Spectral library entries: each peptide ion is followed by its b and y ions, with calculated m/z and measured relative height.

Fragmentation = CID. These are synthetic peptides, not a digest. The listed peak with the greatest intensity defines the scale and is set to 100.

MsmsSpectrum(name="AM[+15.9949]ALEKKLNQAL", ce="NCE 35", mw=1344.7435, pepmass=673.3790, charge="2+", peaks=[
    (219.080, 10, "b2"),
    (290.117, 30, "b3"),
    (403.201, 10, "b4"),
    (445.241, 10, "y4"),
    (528.824, 10, "y9^2+"),
    (532.244, 20, "b5"),
    (558.325, 40, "y5"),
    (564.343, 60, "y10^2+"),
    (572.313, 30, "b10^2+"),
    (607.832, 100, "b11^2+"),
    (637.860, 20, "y11^2+"),
    (686.420, 20, "y6"),
    (788.433, 20, "b7"),
    (814.515, 70, "y7"),
    (901.518, 30, "b8"),
    (943.557, 50, "y8"),
    (1015.560, 20, "b9"),
    (1056.641, 20, "y9"),
    (1127.678, 30, "y10")
])

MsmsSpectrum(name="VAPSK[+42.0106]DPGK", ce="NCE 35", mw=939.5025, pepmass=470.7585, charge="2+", peaks=[
    (171.113, 2, "b2"),
    (301.187, 7, "y3"),
    (385.706, 100, "y7^2+"),
    (421.224, 2, "y8^2+"),
    (640.330, 3, "b6"),
    (770.404, 9, "y7")
])

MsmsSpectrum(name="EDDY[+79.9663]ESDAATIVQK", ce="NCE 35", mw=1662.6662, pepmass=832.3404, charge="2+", peaks=[
    (275.171, 12, "y2"),
    (360.104, 6, "b3"),
    (365.727, 5, "y7^2+"),
    (374.240, 80, "y3"),
    (423.240, 1, "y8^2+"),
    (466.756, 4, "y9^2+"),
    (487.324, 45, "y4"),
    (531.277, 3, "y10^2+"),
    (588.372, 100, "y5"),
    (603.133, 15, "b4"),
    (652.792, 10, "y11^2+"),
    (659.409, 79, "y6"),
    (710.306, 22, "y12^2+"),
    (730.446, 56, "y7"),
    (732.176, 20, "b5"),
    (767.819, 23, "y13^2+"),
    (819.208, 10, "b6"),
    (845.473, 33, "y8"),
    (932.505, 67, "y9"),
    (934.235, 30, "b7"),
    (1005.272, 23, "b8"),
    (1061.547, 32, "y10"),
    (1076.309, 35, "b9"),
    (1177.357, 11, "b10"),
    (1290.441, 13, "b11"),
    (1304.577, 6, "y11"),
    (1389.509, 17, "b12"),
    (1419.604, 5, "y12"),
    (1517.568, 9, "b13")
])

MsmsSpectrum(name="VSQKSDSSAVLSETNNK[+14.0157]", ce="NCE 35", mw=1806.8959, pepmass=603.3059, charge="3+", peaks=[
    (275.171, 3, "y2"),
    (315.166, 1, "b3"),
    (353.672, 4, "y6^2+"),
    (389.214, 22, "y3"),
    (410.214, 25, "y7^2+"),
    (443.261, 3, "b4"),
    (445.714, 13, "b9^2+"),
    (459.748, 10, "y8^2+"),
    (490.262, 52, "y4"),
    (495.249, 95, "b10^2+"),
    (530.293, 3, "b5"),
    (538.783, 7, "y10^2+"),
    (551.791, 91, "b11^2+"),
    (582.299, 7, "y11^2+"),
    (595.307, 37, "b12^2+"),
    (619.305, 43, "y5"),
    (645.320, 3, "b6"),
    (659.828, 18, "b13^2+"),
    (706.337, 100, "y6"),
    (710.352, 38, "b14^2+"),
    (732.352, 1, "b7"),
    (747.376, 1, "y14^2+"),
    (767.373, 8, "b15^2+"),
    (811.405, 1, "y15^2+"),
    (819.421, 37, "y7"),
    (824.395, 6, "b16^2+"),
    (890.421, 25, "b9"),
    (918.489, 3, "y8"),
    (989.526, 37, "y9"),
    (1102.574, 4, "b11")
])

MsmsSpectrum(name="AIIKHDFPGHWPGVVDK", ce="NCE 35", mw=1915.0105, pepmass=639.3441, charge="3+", peaks=[
    (185.128, 2, "b2"),
    (230.642, 1, "y4^2+"),
    (262.140, 6, "y2"),
    (282.187, 2, "b5^2+"),
    (298.213, 4, "b3"),
    (339.700, 4, "b6^2+"),
    (361.208, 4, "y3"),
    (400.719, 3, "y7^2+"),
    (413.235, 4, "b7^2+"),
    (426.307, 7, "b4"),
    (460.277, 3, "y4"),
    (461.761, 5, "b8^2+"),
    (469.248, 12, "y8^2+"),
    (490.272, 8, "b9^2+"),
    (497.759, 6, "y9^2+"),
    (517.298, 11, "y5"),
    (546.285, 50, "y10^2+"),
    (558.801, 32, "b10^2+"),
    (563.366, 14, "b5"),
    (614.351, 57, "y6"),
    (619.819, 100, "y11^2+"),
    (651.841, 25, "b11^2+"),
    (677.333, 9, "y12^2+"),
    (678.393, 42, "b6"),
    (700.367, 8, "b12^2+"),
    (728.878, 3, "b13^2+"),
    (745.862, 54, "y13^2+"),
    (778.412, 12, "b14^2+"),
    (800.430, 22, "y7"),
    (809.910, 15, "y14^2+"),
    (825.462, 28, "b7"),
    (827.946, 26, "b15^2+"),
    (866.452, 21, "y15^2+"),
    (885.460, 35, "b16^2+"),
    (922.515, 3, "b8"),
    (937.489, 4, "y8"),
    (979.536, 6, "b9"),
    (994.510, 7, "y9"),
    (1091.563, 5, "y10"),
    (1116.595, 2, "b10"),
    (1238.632, 3, "y11"),
    (1302.674, 1, "b11")
])

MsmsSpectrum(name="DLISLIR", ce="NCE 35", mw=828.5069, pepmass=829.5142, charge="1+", peaks=[
    (342.202, 3, "b3"),
    (401.287, 2, "y3"),
    (429.234, 4, "b4"),
    (488.319, 2, "y4"),
    (542.318, 5, "b5"),
    (601.403, 3, "y5"),
    (655.403, 2, "b6"),
    (714.487, 100, "y6")
])

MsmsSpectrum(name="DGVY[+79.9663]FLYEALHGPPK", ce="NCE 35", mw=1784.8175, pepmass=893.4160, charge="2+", peaks=[
    (272.124, 2, "b3"),
    (341.218, 28, "y3"),
    (360.214, 1, "y7^2+"),
    (398.240, 41, "y4"),
    (424.735, 1, "y8^2+"),
    (506.267, 1, "y9^2+"),
    (515.154, 16, "b4"),
    (535.299, 30, "y5"),
    (562.809, 4, "y10^2+"),
    (636.343, 8, "y11^2+"),
    (648.383, 23, "y6"),
    (662.222, 17, "b5"),
    (694.800, 4, "b11^2+"),
    (719.420, 45, "y7"),
    (723.310, 4, "b12^2+"),
    (757.858, 53, "y12^2+"),
    (771.837, 8, "b13^2+"),
    (775.306, 34, "b6"),
    (807.392, 6, "y13^2+"),
    (820.363, 13, "b14^2+"),
    (835.903, 89, "y14^2+"),
    (848.462, 64, "y8"),
    (938.370, 19, "b7"),
    (1011.526, 100, "y9"),
    (1067.412, 18, "b8"),
    (1124.610, 37, "y10"),
    (1138.449, 20, "b9"),
    (1251.533, 13, "b10"),
    (1271.678, 39, "y11"),
    (1388.592, 39, "b11"),
    (1445.614, 35, "b12"),
    (1514.708, 6, "y12"),
    (1542.667, 5, "b13"),
    (1613.776, 1, "y13"),
    (1639.719, 3, "b14")
])

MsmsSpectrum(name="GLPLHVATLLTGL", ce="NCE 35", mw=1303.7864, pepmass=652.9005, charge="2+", peaks=[
    (189.123, 2, "y2"),
    (268.166, 1, "b3"),
    (290.171, 32, "y3"),
    (381.250, 1, "b4"),
    (395.235, 2, "b8^2+"),
    (403.255, 53, "y4"),
    (451.777, 4, "b9^2+"),
    (462.779, 2, "y9^2+"),
    (508.319, 15, "b10^2+"),
    (516.339, 18, "y5"),
    (518.309, 5, "b5"),
    (519.321, 3, "y10^2+"),
    (558.842, 91, "b11^2+"),
    (567.848, 51, "y11^2+"),
    (587.353, 34, "b12^2+"),
    (617.387, 41, "y6"),
    (624.390, 13, "y12^2+"),
    (688.414, 25, "b7"),
    (787.492, 3, "y8"),
    (789.462, 25, "b8"),
    (902.546, 100, "b9"),
    (924.551, 3, "y9"),
    (1015.630, 85, "b10"),
    (1116.678, 8, "b11"),
    (1134.688, 5, "y11"),
    (1173.699, 3, "b12")
])

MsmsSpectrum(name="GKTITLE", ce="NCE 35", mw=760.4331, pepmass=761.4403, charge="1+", peaks=[
    (261.145, 3, "y2"),
    (287.171, 4, "b3"),
    (362.192, 4, "y3"),
    (400.255, 27, "b4"),
    (475.276, 5, "y4"),
    (501.303, 21, "b5"),
    (576.324, 8, "y5"),
    (614.387, 100, "b6"),
    (704.419, 3, "y6")
])

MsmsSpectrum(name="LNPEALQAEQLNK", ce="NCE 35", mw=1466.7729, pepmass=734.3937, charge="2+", peaks=[
    (228.134, 1, "b2"),
    (261.156, 2, "y2"),
    (374.240, 2, "y3"),
    (502.298, 4, "y4"),
    (525.267, 2, "b5"),
    (620.830, 100, "y11^2+"),
    (631.341, 5, "y5"),
    (638.351, 5, "b6"),
    (677.852, 2, "y12^2+"),
    (702.378, 8, "y6"),
    (766.409, 4, "b7"),
    (830.437, 8, "y7"),
    (837.446, 4, "b8"),
    (943.521, 6, "y8"),
    (966.489, 4, "b9"),
    (1014.558, 4, "y9"),
    (1094.548, 3, "b10"),
    (1207.632, 4, "b11"),
    (1240.653, 10, "y11"),
    (1321.675, 3, "b12")
])

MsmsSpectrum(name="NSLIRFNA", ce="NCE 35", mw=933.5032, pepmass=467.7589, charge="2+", peaks=[
    (202.082, 21, "b2"),
    (204.098, 2, "y2"),
    (254.137, 1, "y4^2+"),
    (315.166, 55, "b3"),
    (351.166, 9, "y3"),
    (367.221, 7, "y6^2+"),
    (410.737, 9, "y7^2+"),
    (423.235, 30, "b7^2+"),
    (428.250, 20, "b4"),
    (507.267, 41, "y4"),
    (584.352, 9, "b5"),
    (620.352, 100, "y5"),
    (731.420, 6, "b6"),
    (733.436, 49, "y6"),
    (820.468, 2, "y7")
])